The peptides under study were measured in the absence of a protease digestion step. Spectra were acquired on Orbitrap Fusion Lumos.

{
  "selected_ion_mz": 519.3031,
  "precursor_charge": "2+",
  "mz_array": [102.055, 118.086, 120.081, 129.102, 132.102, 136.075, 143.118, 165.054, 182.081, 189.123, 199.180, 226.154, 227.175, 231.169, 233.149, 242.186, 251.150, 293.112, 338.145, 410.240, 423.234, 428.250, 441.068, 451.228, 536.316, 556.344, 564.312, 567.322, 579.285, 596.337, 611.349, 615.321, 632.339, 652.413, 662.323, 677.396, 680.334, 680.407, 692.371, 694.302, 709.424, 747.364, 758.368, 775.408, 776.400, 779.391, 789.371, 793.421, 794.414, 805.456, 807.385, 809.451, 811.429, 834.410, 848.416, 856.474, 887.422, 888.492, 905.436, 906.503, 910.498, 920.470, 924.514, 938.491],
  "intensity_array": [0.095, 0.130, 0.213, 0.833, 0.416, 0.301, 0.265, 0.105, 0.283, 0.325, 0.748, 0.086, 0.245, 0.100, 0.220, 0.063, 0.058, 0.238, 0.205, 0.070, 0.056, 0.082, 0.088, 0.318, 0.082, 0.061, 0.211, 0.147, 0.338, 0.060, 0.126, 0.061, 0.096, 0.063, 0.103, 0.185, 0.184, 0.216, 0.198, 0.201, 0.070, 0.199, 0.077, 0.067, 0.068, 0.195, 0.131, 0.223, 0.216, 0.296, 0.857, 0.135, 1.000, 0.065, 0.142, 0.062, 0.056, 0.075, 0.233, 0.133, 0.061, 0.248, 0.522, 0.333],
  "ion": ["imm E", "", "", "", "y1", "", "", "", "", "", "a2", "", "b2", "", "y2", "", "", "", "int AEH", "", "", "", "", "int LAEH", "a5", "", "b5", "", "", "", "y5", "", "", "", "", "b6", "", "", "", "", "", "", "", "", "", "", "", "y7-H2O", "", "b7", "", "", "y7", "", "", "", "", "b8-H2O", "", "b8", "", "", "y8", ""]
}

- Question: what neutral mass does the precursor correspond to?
  By the relation M = (m/z − 1.00728) × 2, M is 1036.592 Da.

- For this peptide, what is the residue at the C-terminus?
  L/I, leucine or isoleucine.

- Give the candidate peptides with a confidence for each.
  ILAEHLQTL 0.99